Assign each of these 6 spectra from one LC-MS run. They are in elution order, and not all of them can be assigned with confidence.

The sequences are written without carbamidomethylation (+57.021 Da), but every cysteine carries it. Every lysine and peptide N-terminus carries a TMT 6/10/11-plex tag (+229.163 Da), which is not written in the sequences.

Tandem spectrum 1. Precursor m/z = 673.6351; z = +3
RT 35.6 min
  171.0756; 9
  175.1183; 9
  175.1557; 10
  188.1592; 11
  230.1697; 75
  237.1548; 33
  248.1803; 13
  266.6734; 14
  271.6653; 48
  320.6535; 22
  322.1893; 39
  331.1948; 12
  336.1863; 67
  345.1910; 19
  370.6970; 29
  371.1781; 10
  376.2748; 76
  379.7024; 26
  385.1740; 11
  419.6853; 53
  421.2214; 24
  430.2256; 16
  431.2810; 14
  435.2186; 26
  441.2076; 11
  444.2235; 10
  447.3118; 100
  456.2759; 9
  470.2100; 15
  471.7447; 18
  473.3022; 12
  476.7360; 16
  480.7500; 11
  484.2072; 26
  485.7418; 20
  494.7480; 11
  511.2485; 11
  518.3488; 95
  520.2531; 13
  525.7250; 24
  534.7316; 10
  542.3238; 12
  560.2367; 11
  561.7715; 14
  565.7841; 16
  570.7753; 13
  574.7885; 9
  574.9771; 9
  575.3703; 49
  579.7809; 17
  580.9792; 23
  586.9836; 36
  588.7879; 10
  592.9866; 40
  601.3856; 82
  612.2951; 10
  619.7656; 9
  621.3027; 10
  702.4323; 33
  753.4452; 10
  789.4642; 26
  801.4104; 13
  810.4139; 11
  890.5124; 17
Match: SRS[Phospho]ES[Phospho]ETSTM[Oxidation]AAK, 65% / SRS[Phospho]ESET[Phospho]STM[Oxidation]AAK, 15% / SRS[Phospho]ESETS[Phospho]TM[Oxidation]AAK, 15% / SRS[Phospho]ESETST[Phospho]M[Oxidation]AAK, 5%
The fragments leave the site open.
Fragment assignments under the best match:
  171.0756; 9 = none
  175.1183; 9 = none
  175.1557; 10 = none
  188.1592; 11 = none
  230.1697; 75 = whole tag
  237.1548; 33 = b2²⁺
  248.1803; 13 = none
  266.6734; 14 = none
  271.6653; 48 = b3-H3PO4²⁺
  320.6535; 22 = b3²⁺
  322.1893; 39 = none
  331.1948; 12 = none
  336.1863; 67 = b4-H3PO4²⁺
  345.1910; 19 = none
  370.6970; 29 = none
  371.1781; 10 = none
  376.2748; 76 = y1
  379.7024; 26 = none
  385.1740; 11 = b4²⁺
  419.6853; 53 = b5-H3PO4²⁺
  421.2214; 24 = none
  430.2256; 16 = none
  431.2810; 14 = none
  435.2186; 26 = none
  441.2076; 11 = none
  444.2235; 10 = none
  447.3118; 100 = y2
  456.2759; 9 = b2-NH3
  470.2100; 15 = none
  471.7447; 18 = none
  473.3022; 12 = b2
  476.7360; 16 = none
  480.7500; 11 = none
  484.2072; 26 = b6-H3PO4²⁺
  485.7418; 20 = none
  494.7480; 11 = none
  511.2485; 11 = none
  518.3488; 95 = y3
  520.2531; 13 = none
  525.7250; 24 = none
  534.7316; 10 = b7-H3PO4²⁺
  542.3238; 12 = b3-H3PO4
  560.2367; 11 = none
  561.7715; 14 = none
  565.7841; 16 = none
  570.7753; 13 = none
  574.7885; 9 = none
  574.9771; 9 = none
  575.3703; 49 = none
  579.7809; 17 = none
  580.9792; 23 = none
  586.9836; 36 = none
  588.7879; 10 = none
  592.9866; 40 = none
  601.3856; 82 = y4-CH4SO
  612.2951; 10 = none
  619.7656; 9 = none
  621.3027; 10 = none
  702.4323; 33 = y5-CH4SO
  753.4452; 10 = none
  789.4642; 26 = y6-CH4SO
  801.4104; 13 = none
  810.4139; 11 = none
  890.5124; 17 = y7-CH4SO

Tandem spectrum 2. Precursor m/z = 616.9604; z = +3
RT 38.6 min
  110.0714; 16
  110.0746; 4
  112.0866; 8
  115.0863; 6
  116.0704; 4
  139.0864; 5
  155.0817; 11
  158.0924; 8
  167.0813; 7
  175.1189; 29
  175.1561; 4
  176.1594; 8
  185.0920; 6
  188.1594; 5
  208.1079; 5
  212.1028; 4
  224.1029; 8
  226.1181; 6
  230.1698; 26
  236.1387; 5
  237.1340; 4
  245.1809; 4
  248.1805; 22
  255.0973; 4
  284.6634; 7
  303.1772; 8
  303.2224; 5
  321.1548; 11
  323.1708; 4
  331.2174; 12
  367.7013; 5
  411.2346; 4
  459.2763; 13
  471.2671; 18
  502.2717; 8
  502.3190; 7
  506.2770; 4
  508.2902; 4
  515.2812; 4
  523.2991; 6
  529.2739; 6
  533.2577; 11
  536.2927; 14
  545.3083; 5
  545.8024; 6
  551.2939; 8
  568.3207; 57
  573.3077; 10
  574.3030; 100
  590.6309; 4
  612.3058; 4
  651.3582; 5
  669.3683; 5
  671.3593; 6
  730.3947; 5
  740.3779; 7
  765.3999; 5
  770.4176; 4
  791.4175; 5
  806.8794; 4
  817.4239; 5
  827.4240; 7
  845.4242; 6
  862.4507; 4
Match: TQDPSS[Phospho]PGTTPPQAR, 60% / TQDPS[Phospho]SPGTTPPQAR, 25% / TQDPSSPGT[Phospho]TPPQAR, 10% / TQDPSSPGTT[Phospho]PPQAR, 5%
The fragments leave the site open.
Fragment assignments under the best match:
  110.0714; 16 = none
  110.0746; 4 = none
  112.0866; 8 = immonium R-NH3
  115.0863; 6 = none
  116.0704; 4 = none
  139.0864; 5 = none
  155.0817; 11 = internal PG
  158.0924; 8 = y1-NH3
  167.0813; 7 = internal PS-H2O
  175.1189; 29 = y1
  175.1561; 4 = none
  176.1594; 8 = none
  185.0920; 6 = internal PS
  188.1594; 5 = none
  208.1079; 5 = none
  212.1028; 4 = none
  224.1029; 8 = none
  226.1181; 6 = internal PQ
  230.1698; 26 = whole tag
  236.1387; 5 = y4²⁺
  237.1340; 4 = none
  245.1809; 4 = none
  248.1805; 22 = none
  255.0973; 4 = none
  284.6634; 7 = y5²⁺
  303.1772; 8 = none
  303.2224; 5 = a1
  321.1548; 11 = none
  323.1708; 4 = internal PPQ
  331.2174; 12 = b1
  367.7013; 5 = none
  411.2346; 4 = none
  459.2763; 13 = b2
  471.2671; 18 = y4
  502.2717; 8 = none
  502.3190; 7 = none
  506.2770; 4 = none
  508.2902; 4 = none
  515.2812; 4 = none
  523.2991; 6 = none
  529.2739; 6 = none
  533.2577; 11 = none
  536.2927; 14 = none
  545.3083; 5 = none
  545.8024; 6 = none
  551.2939; 8 = y5-NH3
  568.3207; 57 = y5
  573.3077; 10 = none
  574.3030; 100 = b3
  590.6309; 4 = none
  612.3058; 4 = none
  651.3582; 5 = y6-H2O
  669.3683; 5 = y6
  671.3593; 6 = b4
  730.3947; 5 = none
  740.3779; 7 = b5-H2O
  765.3999; 5 = none
  770.4176; 4 = y7
  791.4175; 5 = none
  806.8794; 4 = none
  817.4239; 5 = none
  827.4240; 7 = none
  845.4242; 6 = none
  862.4507; 4 = none

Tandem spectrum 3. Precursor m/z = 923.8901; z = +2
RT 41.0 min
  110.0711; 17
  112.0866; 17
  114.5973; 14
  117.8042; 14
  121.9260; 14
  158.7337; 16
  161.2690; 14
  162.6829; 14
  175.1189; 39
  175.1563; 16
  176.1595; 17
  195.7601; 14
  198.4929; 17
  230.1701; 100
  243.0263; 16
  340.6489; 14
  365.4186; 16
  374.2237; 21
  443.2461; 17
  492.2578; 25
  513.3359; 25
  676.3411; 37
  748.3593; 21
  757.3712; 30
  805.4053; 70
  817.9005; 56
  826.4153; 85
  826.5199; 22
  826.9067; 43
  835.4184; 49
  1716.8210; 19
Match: SGS[Phospho]YSGRS[Phospho]PSPYGR, 60% / SGSYS[Phospho]GRS[Phospho]PSPYGR, 10% / S[Phospho]GSYSGRS[Phospho]PSPYGR, 5% / none of these, 25%
The fragments leave the site open.
Fragment assignments under the best match:
  110.0711; 17 = none
  112.0866; 17 = immonium R-NH3
  114.5973; 14 = none
  117.8042; 14 = none
  121.9260; 14 = none
  158.7337; 16 = none
  161.2690; 14 = none
  162.6829; 14 = none
  175.1189; 39 = y1
  175.1563; 16 = none
  176.1595; 17 = none
  195.7601; 14 = none
  198.4929; 17 = none
  230.1701; 100 = whole tag
  243.0263; 16 = none
  340.6489; 14 = none
  365.4186; 16 = none
  374.2237; 21 = b2
  443.2461; 17 = b3-H3PO4
  492.2578; 25 = y4
  513.3359; 25 = none
  676.3411; 37 = y6
  748.3593; 21 = none
  757.3712; 30 = none
  805.4053; 70 = none
  817.9005; 56 = none
  826.4153; 85 = none
  826.5199; 22 = none
  826.9067; 43 = none
  835.4184; 49 = none
  1716.8210; 19 = none

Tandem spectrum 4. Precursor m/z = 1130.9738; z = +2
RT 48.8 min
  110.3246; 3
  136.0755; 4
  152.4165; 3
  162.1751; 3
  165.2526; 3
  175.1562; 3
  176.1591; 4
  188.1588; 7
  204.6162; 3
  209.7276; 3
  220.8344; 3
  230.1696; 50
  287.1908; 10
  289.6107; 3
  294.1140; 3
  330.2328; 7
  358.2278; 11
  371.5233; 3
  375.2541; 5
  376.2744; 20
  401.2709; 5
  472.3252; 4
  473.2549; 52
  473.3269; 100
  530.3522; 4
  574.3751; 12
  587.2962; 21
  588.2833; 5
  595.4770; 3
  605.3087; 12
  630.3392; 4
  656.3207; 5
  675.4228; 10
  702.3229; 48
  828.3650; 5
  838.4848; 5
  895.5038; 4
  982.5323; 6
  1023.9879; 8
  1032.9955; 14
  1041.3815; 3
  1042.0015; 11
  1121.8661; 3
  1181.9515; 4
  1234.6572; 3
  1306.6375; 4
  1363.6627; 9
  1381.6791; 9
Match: GADNDGS[Phospho]GS[Phospho]ESGYTTPK, 90%
Modified residues: phosphorylation on S7 and phosphorylation on S9 | Precursor mass error: -0.4 ppm | Share of listed intensity explained: 70% | Backbone bonds with an ion: 12 of 16 | Stretches of unproven order: G6-E10
Fragment assignments:
  110.3246; 3 = none
  136.0755; 4 = immonium Y
  152.4165; 3 = none
  162.1751; 3 = none
  165.2526; 3 = none
  175.1562; 3 = none
  176.1591; 4 = none
  188.1588; 7 = none
  204.6162; 3 = none
  209.7276; 3 = none
  220.8344; 3 = none
  230.1696; 50 = whole tag
  287.1908; 10 = b1
  289.6107; 3 = none
  294.1140; 3 = none
  330.2328; 7 = a2
  358.2278; 11 = b2
  371.5233; 3 = none
  375.2541; 5 = none
  376.2744; 20 = y1
  401.2709; 5 = none
  472.3252; 4 = none
  473.2549; 52 = b3
  473.3269; 100 = y2
  530.3522; 4 = none
  574.3751; 12 = y3
  587.2962; 21 = b4
  588.2833; 5 = none
  595.4770; 3 = none
  605.3087; 12 = none
  630.3392; 4 = none
  656.3207; 5 = none
  675.4228; 10 = y4
  702.3229; 48 = b5
  828.3650; 5 = b7-H3PO4
  838.4848; 5 = y5
  895.5038; 4 = y6
  982.5323; 6 = y7
  1023.9879; 8 = none
  1032.9955; 14 = none
  1041.3815; 3 = none
  1042.0015; 11 = none
  1121.8661; 3 = none
  1181.9515; 4 = none
  1234.6572; 3 = none
  1306.6375; 4 = none
  1363.6627; 9 = none
  1381.6791; 9 = none

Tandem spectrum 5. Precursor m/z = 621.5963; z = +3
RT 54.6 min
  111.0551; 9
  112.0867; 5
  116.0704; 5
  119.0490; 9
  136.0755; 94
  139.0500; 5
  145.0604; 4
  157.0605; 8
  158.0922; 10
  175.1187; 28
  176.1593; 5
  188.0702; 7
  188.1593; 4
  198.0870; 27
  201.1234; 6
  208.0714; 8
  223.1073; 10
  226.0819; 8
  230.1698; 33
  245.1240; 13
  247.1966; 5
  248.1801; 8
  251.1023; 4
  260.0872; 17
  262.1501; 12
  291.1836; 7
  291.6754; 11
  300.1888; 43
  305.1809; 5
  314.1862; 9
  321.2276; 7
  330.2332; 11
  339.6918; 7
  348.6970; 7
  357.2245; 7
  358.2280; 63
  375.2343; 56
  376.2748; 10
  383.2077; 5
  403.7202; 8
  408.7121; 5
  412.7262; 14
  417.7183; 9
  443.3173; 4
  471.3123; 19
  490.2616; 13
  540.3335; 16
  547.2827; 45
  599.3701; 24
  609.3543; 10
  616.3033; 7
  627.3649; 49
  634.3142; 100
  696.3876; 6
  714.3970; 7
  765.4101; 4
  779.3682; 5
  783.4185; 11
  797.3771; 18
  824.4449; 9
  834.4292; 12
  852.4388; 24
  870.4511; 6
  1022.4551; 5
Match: QLS[Phospho]SSSS[Phospho]YSGDISR, 50% / QLS[Phospho]SSS[Phospho]SYSGDISR, 30% / QLSS[Phospho]SSS[Phospho]YSGDISR, 10% / QLSS[Phospho]SS[Phospho]SYSGDISR, 5%
The fragments leave the site open.
Fragment assignments under the best match:
  111.0551; 9 = none
  112.0867; 5 = immonium R-NH3
  116.0704; 5 = none
  119.0490; 9 = none
  136.0755; 94 = immonium Y
  139.0500; 5 = none
  145.0604; 4 = internal SG
  157.0605; 8 = none
  158.0922; 10 = y1-NH3
  175.1187; 28 = y1
  176.1593; 5 = none
  188.0702; 7 = none
  188.1593; 4 = none
  198.0870; 27 = none
  201.1234; 6 = internal IS
  208.0714; 8 = none
  223.1073; 10 = internal YS-CO
  226.0819; 8 = none
  230.1698; 33 = whole tag
  245.1240; 13 = y2-NH3
  247.1966; 5 = none
  248.1801; 8 = none
  251.1023; 4 = internal YS
  260.0872; 17 = internal SGD
  262.1501; 12 = y2
  291.1836; 7 = none
  291.6754; 11 = none
  300.1888; 43 = none
  305.1809; 5 = none
  314.1862; 9 = none
  321.2276; 7 = none
  330.2332; 11 = a1
  339.6918; 7 = none
  348.6970; 7 = none
  357.2245; 7 = y3-H2O
  358.2280; 63 = b1
  375.2343; 56 = y3
  376.2748; 10 = none
  383.2077; 5 = none
  403.7202; 8 = none
  408.7121; 5 = none
  412.7262; 14 = none
  417.7183; 9 = none
  443.3173; 4 = a2
  471.3123; 19 = b2
  490.2616; 13 = y4
  540.3335; 16 = b3-H3PO4
  547.2827; 45 = y5
  599.3701; 24 = none
  609.3543; 10 = none
  616.3033; 7 = y6-H2O
  627.3649; 49 = b4-H3PO4
  634.3142; 100 = y6
  696.3876; 6 = none
  714.3970; 7 = b5-H3PO4
  765.4101; 4 = none
  779.3682; 5 = y7-H2O
  783.4185; 11 = none
  797.3771; 18 = y7
  824.4449; 9 = none
  834.4292; 12 = none
  852.4388; 24 = none
  870.4511; 6 = none
  1022.4551; 5 = none

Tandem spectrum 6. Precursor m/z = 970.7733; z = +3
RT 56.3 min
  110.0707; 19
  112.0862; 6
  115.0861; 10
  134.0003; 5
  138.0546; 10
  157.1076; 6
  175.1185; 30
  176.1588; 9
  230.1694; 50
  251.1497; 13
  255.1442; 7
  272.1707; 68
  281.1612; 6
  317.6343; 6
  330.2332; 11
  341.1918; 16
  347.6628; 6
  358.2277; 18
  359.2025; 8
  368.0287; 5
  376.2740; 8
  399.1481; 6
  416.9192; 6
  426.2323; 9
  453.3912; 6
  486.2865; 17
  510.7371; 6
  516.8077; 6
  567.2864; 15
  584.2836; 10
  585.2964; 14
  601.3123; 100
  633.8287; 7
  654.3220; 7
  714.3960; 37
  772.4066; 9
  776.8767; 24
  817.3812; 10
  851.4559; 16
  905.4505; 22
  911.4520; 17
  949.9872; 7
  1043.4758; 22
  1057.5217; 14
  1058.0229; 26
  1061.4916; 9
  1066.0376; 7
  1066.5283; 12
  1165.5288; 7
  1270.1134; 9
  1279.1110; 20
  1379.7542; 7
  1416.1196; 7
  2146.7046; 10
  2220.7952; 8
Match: QQDLHLES[Phospho]PQRQPEYS[Phospho]PESPR, 80% / QQDLHLES[Phospho]PQRQPEYSPES[Phospho]PR, 20%
The fragments leave the site open.
Fragment assignments under the best match:
  110.0707; 19 = immonium H
  112.0862; 6 = immonium R-NH3
  115.0861; 10 = none
  134.0003; 5 = none
  138.0546; 10 = none
  157.1076; 6 = y1-H2O
  175.1185; 30 = y1
  176.1588; 9 = none
  230.1694; 50 = whole tag
  251.1497; 13 = internal LH
  255.1442; 7 = y2-NH3
  272.1707; 68 = y2
  281.1612; 6 = none
  317.6343; 6 = none
  330.2332; 11 = a1
  341.1918; 16 = y3-H2O
  347.6628; 6 = none
  358.2277; 18 = b1
  359.2025; 8 = y3
  368.0287; 5 = none
  376.2740; 8 = none
  399.1481; 6 = none
  416.9192; 6 = none
  426.2323; 9 = b5²⁺
  453.3912; 6 = none
  486.2865; 17 = b2
  510.7371; 6 = none
  516.8077; 6 = none
  567.2864; 15 = y5-H2O
  584.2836; 10 = b3-NH3
  585.2964; 14 = y5
  601.3123; 100 = b3
  633.8287; 7 = none
  654.3220; 7 = y6-H3PO4
  714.3960; 37 = b4
  772.4066; 9 = b11-H3PO4²⁺
  776.8767; 24 = y13-H3PO4²⁺
  817.3812; 10 = y7-H3PO4
  851.4559; 16 = b5
  905.4505; 22 = none
  911.4520; 17 = none
  949.9872; 7 = none
  1043.4758; 22 = y9-H3PO4
  1057.5217; 14 = none
  1058.0229; 26 = none
  1061.4916; 9 = none
  1066.0376; 7 = none
  1066.5283; 12 = none
  1165.5288; 7 = none
  1270.1134; 9 = none
  1279.1110; 20 = none
  1379.7542; 7 = none
  1416.1196; 7 = none
  2146.7046; 10 = none
  2220.7952; 8 = none

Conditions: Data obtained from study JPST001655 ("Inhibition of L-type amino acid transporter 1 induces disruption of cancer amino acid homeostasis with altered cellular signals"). The sample is from Homo sapiens. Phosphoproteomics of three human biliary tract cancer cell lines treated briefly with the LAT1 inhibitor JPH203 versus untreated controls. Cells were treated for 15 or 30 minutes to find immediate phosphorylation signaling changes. Tryptic phosphopeptides enriched by Fe(III)-IMAC, TMT 10-plex labeled, mixed, high pH C18 fractionated; nano LC-MS/MS on Q Exactive, MS2-based TMT quantitation. Sample conditions: material: biliary tract cancer cells; strain: KKU-100; time: 30 min; extract: Fe(III)-IMAC phosphopeptide enrichment. Peptides were produced with trypsin as the protease. Analysis was carried out on Q Exactive.